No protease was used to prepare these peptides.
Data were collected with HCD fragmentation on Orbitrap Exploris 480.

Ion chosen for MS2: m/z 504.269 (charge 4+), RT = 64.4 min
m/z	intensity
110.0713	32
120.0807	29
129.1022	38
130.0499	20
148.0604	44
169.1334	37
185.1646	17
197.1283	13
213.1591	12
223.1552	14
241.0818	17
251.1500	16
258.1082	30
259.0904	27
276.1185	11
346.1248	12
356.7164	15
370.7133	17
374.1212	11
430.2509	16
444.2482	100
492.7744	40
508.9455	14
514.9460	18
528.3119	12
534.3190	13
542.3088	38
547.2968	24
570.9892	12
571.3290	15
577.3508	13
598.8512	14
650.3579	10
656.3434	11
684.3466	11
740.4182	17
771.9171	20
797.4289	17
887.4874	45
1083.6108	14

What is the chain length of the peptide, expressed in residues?
Number of residues: 17.

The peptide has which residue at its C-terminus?
It is glutamate (E).

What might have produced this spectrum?
HLYRGIFPVLCKDPVQE
P(correct): 99%

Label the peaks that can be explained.
immonium H: 110.0713
immonium F: 120.0807
y1-H2O: 130.0499
y1: 148.0604
internal PV-CO: 169.1334
internal VL-CO: 185.1646
internal PV: 197.1283
internal VL: 213.1591
a2: 223.1552
b2: 251.1500
y2-H2O: 258.1082
y2-NH3: 259.0904
y2: 276.1185
b6(2+): 370.7133
b7(2+): 444.2482
b8(2+): 492.7744
b13(3+): 514.9460
b9(2+): 542.3088
b14(3+): 547.2968
b10(2+): 598.8512
b11(2+): 650.3579
internal PVLCKD: 656.3434
b6: 740.4182
b13(2+): 771.9171
b7: 887.4874
b9: 1083.6108